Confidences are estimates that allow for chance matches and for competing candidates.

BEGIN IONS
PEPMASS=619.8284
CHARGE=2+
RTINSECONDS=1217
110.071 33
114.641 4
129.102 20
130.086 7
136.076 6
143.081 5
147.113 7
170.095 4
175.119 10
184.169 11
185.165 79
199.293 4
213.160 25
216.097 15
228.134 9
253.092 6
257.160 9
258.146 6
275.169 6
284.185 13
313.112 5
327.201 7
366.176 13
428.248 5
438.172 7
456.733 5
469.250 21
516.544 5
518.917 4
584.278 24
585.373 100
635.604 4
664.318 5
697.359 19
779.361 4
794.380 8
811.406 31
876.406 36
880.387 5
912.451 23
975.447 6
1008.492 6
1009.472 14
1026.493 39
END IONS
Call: VLNTNIDGHQK [almost certain]
Monoisotopic mass: 1237.6415 Da
Intensity explained: 63%
Backbone bonds with an ion: 8 of 10
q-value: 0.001
Precursor neutral mass: 1237.642 Da
Residues the ladder does not order: V1-L2, G8-H9
Fragment annotation:
m/z 185.165: a2
m/z 1026.493: y9
m/z 110.071: immonium H
m/z 811.406: y7
m/z 213.160: b2
m/z 584.278: y5
m/z 912.451: y8
m/z 469.250: y4
m/z 129.102: y1-H2O
m/z 697.359: y6
m/z 216.097: internal NT
m/z 1009.472: y9-NH3
m/z 228.134: internal LN
m/z 257.160: y2-H2O
m/z 794.380: y7-NH3
m/z 438.172: internal DGHQ
m/z 327.201: b3
m/z 147.113: y1
m/z 130.086: y1-NH3
m/z 1008.492: y9-H2O
m/z 275.169: y2
m/z 258.146: y2-NH3
m/z 428.248: b4
m/z 456.733: y8^2

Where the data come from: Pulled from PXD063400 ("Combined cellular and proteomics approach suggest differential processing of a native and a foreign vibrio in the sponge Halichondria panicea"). The sample: organism: Halichondria panicea; material: dissociated sponge cells. enzyme=trypsin. MS/MS on Q Exactive Plus, fragmentation by HCD.